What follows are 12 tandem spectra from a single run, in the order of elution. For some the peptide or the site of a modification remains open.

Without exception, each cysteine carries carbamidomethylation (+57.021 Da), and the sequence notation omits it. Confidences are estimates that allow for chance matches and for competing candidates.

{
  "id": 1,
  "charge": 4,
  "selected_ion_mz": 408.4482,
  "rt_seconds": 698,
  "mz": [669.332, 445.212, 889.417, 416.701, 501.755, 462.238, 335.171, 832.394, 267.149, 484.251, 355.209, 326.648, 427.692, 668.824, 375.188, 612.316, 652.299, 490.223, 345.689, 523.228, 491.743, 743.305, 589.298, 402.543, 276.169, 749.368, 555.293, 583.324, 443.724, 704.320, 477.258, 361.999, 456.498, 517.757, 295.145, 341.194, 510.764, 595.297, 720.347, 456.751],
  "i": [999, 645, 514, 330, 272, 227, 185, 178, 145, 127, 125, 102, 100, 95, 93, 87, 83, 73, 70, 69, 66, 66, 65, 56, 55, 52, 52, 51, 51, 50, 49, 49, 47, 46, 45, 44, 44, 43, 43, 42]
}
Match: FFGGGNQPDRVHDGK
Match probability: 0.40
Matched peaks:
  462.24 y8 2+
  267.15 a2
  668.82 y13 2+
  555.29 y5
  517.76 y9-NH3 2+
  295.15 b2

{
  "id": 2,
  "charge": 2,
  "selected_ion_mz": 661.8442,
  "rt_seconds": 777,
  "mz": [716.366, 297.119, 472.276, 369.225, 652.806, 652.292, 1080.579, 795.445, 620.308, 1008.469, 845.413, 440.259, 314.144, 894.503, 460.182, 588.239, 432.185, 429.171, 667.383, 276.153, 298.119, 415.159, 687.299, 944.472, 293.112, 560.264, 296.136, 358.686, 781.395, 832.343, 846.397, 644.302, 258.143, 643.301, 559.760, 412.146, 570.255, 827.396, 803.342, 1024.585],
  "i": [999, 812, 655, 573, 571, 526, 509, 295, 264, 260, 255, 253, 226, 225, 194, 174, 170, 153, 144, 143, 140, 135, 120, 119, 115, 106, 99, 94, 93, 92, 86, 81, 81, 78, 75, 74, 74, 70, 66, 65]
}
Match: NQGEVQQVAPPR
Match probability: 0.99
Precursor error: -0.0 ppm
Explained intensity: 24%
Bonds covered: 6 of 11
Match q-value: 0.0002
Matched peaks:
  369.23 y3
  1080.58 y10
  795.45 y7
  440.26 y4
  894.50 y8
  429.17 b4
  667.38 y6
  412.15 b4-NH3

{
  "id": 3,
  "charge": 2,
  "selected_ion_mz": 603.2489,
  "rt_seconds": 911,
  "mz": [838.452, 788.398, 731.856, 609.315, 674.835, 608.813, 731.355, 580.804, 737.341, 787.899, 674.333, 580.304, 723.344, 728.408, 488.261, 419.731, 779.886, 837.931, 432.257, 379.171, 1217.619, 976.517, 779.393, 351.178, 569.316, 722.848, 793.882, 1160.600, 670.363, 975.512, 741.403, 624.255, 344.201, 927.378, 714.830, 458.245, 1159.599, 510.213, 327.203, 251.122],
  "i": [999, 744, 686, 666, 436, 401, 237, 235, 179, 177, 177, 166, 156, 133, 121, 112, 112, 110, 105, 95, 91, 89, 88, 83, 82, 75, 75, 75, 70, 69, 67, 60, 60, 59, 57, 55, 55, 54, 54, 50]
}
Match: MFDSADNYSR
Match probability: 0.60
Matched peaks:
  927.38 y8
  251.12 a2

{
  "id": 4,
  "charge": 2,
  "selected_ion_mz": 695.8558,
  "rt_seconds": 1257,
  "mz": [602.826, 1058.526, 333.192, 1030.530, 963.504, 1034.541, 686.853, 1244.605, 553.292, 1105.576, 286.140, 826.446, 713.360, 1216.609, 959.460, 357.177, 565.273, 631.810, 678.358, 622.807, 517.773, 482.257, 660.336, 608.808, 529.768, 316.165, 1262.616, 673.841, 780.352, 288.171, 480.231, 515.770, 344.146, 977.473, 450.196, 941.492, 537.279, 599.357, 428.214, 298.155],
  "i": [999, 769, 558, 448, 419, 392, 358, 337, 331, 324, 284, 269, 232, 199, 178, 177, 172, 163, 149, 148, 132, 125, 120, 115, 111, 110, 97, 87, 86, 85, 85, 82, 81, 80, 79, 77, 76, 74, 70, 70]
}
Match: unknown

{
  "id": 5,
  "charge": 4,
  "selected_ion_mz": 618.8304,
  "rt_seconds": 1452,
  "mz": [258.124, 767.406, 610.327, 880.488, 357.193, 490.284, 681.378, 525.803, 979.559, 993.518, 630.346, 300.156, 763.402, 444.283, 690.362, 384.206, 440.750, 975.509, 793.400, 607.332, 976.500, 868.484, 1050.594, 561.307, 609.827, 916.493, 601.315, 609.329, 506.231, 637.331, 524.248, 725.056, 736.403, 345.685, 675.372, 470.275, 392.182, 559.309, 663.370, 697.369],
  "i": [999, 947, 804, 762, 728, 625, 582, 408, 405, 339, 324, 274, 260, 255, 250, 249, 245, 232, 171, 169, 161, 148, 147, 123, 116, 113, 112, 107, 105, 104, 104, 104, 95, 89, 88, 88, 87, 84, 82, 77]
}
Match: ALDMPLSELKNPSIATQHTLHR
Match probability: 0.55
Matched peaks:
  681.38 y18 3+
  300.16 b3
  763.40 y20 3+
  916.49 y16 2+
  725.06 y19 3+
  663.37 y5

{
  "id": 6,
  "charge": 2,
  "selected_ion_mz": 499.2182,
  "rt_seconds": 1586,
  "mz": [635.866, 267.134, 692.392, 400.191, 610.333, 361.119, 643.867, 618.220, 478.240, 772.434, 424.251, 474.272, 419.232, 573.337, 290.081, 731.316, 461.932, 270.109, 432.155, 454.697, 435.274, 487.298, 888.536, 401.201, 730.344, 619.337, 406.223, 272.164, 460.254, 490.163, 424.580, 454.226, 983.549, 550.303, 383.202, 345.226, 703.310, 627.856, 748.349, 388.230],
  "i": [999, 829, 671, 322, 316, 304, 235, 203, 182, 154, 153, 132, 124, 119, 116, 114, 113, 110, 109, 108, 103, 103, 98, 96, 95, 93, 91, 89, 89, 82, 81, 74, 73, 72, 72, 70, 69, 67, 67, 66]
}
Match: ACEAEGLTF
Match probability: 0.98
Precursor error: -0.4 ppm
Explained intensity: 26%
Bonds covered: 4 of 8
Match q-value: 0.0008
Matched peaks:
  267.13 y2
  361.12 b3
  618.22 b6
  419.23 y4-H2O
  432.16 b4
  401.20 internal EGLT
  490.16 internal CEAE
  748.35 y7-H2O

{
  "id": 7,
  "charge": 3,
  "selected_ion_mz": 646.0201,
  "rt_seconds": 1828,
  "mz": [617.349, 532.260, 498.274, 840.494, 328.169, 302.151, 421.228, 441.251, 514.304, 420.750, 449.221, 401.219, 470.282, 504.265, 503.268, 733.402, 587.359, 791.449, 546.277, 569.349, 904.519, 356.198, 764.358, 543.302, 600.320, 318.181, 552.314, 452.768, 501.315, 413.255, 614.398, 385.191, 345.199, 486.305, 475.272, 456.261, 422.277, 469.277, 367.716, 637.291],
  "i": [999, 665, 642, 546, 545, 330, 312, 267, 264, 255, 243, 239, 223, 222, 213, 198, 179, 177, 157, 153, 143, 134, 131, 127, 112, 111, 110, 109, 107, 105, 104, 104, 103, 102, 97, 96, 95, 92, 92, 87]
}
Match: SAHGPVALFGSAPEIVVGAR at M+1
Match probability: 0.90
Explained intensity: 13%
Bonds covered: 4 of 19
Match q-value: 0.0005
Matched peaks:
  840.49 y8
  420.75 y8 2+
  733.40 b8
  501.32 y5
  614.40 y6

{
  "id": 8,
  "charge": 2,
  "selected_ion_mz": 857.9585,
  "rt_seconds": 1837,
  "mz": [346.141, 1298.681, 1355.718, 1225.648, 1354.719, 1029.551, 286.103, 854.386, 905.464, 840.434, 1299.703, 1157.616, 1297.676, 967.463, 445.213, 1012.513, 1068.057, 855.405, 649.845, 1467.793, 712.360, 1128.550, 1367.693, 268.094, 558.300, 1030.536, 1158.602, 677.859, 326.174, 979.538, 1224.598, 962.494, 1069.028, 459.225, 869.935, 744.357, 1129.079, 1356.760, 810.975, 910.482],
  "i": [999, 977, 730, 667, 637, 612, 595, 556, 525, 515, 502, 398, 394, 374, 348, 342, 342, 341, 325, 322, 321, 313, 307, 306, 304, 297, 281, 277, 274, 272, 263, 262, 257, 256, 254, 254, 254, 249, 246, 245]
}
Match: VMDVLVDRTPVELSAA
Match probability: 0.85
Precursor error: +3.1 ppm
Explained intensity: 38%
Bonds covered: 7 of 15
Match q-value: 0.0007
Matched peaks:
  346.14 b3
  1355.72 b12 isotope
  1225.65 b11
  1354.72 b12
  1029.55 b9
  1157.62 y11
  445.21 b4
  1012.51 b9-NH3
  1467.79 b13
  558.30 b5
  677.86 b12 2+
  326.17 internal PVE
  910.48 b8-H2O

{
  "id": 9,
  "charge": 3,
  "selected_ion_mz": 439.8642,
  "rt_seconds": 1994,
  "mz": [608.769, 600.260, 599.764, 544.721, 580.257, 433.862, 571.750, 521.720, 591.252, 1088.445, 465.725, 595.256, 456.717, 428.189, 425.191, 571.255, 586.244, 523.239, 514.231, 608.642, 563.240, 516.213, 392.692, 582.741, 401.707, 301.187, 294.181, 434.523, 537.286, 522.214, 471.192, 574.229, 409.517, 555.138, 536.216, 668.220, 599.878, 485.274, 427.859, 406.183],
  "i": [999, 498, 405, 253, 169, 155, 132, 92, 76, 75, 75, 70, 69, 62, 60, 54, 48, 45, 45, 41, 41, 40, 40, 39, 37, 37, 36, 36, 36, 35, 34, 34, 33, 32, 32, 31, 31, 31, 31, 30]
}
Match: TGNDELLGWFK and a calcium ion in place of two protons (+37.947 Da), position not fixed by the fragments
Match probability: 0.90
Matched peaks:
  608.77 y10 2+
  600.26 y10-NH3 2+
  599.76 y10-H2O 2+
  580.26 y9 2+
  433.86 precursor-H2O 3+
  571.75 y9-NH3 2+
  465.73 y7 2+
  456.72 y7-H2O 2+
  571.26 y9-H2O 2+
  523.24 y8 2+
  514.23 y8-H2O 2+
  294.18 y2
  537.29 y4
  555.14 b5
  668.22 b6
  406.18 y10 3+

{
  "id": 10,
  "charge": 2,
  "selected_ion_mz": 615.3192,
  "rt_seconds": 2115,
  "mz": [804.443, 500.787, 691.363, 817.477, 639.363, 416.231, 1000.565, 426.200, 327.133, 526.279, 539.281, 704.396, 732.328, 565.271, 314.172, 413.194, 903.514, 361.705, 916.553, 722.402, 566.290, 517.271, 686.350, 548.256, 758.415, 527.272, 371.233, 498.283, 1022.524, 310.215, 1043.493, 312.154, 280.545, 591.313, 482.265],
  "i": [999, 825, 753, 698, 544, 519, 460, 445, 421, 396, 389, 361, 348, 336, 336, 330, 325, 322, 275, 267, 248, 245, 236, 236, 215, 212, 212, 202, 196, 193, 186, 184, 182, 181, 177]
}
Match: GGDPVLFQHLF
Match probability: 0.99
Precursor error: -0.2 ppm
Explained intensity: 53%
Bonds covered: 6 of 10
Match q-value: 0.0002
Matched peaks:
  804.44 y6
  500.79 y8 2+
  691.36 y5
  416.23 y3
  1000.57 y8
  426.20 b5
  327.13 b4
  526.28 y4-H2O
  539.28 b6
  413.19 internal FQH
  903.51 y7
  722.40 internal PVLFQH
  686.35 b7
  310.22 internal PVL

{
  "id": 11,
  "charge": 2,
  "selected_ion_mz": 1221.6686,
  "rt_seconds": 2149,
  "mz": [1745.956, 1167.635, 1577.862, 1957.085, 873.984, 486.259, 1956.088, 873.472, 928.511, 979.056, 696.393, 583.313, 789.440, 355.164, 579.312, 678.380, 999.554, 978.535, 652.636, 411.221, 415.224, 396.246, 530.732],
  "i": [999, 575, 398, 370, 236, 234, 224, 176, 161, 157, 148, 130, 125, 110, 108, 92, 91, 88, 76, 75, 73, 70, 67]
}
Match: LAETAPIPAPEALPAAPLSLDEVR at M+1
Match probability: 0.90
Explained intensity: 81%
Bonds covered: 8 of 23
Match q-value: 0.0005
Matched peaks:
  1745.96 y17
  1167.64 y11
  1577.86 y15
  1957.09 y19 isotope
  486.26 b5
  1956.09 y19
  873.47 y17 2+
  928.51 y8
  696.39 b7
  583.31 b6
  789.44 y15 2+
  678.38 b7-H2O
  999.55 y9
  978.54 y19 2+
  415.22 b4

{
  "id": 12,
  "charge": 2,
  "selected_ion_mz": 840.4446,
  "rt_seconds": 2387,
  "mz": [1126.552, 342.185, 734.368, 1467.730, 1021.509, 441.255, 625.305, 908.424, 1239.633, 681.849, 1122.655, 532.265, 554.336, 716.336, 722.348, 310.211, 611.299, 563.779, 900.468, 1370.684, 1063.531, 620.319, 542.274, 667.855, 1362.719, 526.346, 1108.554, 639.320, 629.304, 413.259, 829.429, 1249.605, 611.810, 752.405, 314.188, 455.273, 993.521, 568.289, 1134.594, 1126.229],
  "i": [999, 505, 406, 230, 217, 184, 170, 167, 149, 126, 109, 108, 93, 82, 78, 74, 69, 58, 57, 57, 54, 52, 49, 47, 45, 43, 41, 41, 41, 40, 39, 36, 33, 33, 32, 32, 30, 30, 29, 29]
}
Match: VLPMLPEALSSHWLS
Match probability: 0.99
Precursor error: -0.4 ppm
Explained intensity: 69%
Bonds covered: 9 of 14
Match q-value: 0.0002
Matched peaks:
  1126.55 y10
  342.19 internal LPM
  734.37 y13 2+
  1467.73 y13
  441.26 b4
  1239.63 y11
  554.34 b5
  716.34 y6
  310.21 b3
  611.30 y5-H2O
  563.78 y10 2+
  900.47 y8
  1370.68 y12
  620.32 y11 2+
  542.27 y4
  1108.55 y10-H2O
  639.32 internal PMLPEA
  629.30 y5
  413.26 a4
  829.43 y7

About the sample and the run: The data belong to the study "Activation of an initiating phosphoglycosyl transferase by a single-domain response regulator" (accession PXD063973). Material from Myxococcus xanthus DK 1622 was analysed. Sample details: strain: DK1622 background; material: cells. Digest: trypsin. Spectra were acquired by HCD fragmentation; the instrument was Orbitrap Exploris 480.